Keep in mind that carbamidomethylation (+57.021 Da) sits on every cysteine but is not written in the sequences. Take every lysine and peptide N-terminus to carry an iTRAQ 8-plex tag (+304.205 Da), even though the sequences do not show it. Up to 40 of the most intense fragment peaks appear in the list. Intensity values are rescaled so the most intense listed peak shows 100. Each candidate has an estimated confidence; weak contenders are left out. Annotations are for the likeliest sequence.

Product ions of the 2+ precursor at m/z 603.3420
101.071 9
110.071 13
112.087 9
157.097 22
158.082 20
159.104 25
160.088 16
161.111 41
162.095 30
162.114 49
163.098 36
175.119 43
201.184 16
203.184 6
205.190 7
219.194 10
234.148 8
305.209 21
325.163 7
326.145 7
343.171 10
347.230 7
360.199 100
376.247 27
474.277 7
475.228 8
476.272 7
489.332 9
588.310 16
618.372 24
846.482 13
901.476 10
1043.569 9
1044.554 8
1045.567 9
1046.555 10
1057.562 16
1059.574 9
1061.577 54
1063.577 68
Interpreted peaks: y1+ 175.119 | y3+ 360.199 | y4+ 475.228 | y5+ 588.310 | b1+ 376.247 | b2+ 489.332 | b3+ 618.372 | b5+ 846.482 | y3-NH3+ 343.171 | Q immonium 101.071 | R-NH3 immonium 112.087
Assignment: AIELN[+0.9840]QGR - 99%
Modified residues: deamidation on N5 | Chemical formula: C44[13C]7H88N15[15N]O17 | Theoretical neutral mass: 1204.6719 Da | Error: -2.0 ppm | Matched intensity: 33% | Cleavages seen: 6 of 7 | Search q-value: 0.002 | Order taken from the database: Q6-G7

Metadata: The sample was obtained from Phaeodactylum tricornutum. Sample conditions: material: cells. Digestion enzyme: trypsin. Analysis was carried out on LTQ Orbitrap Velos.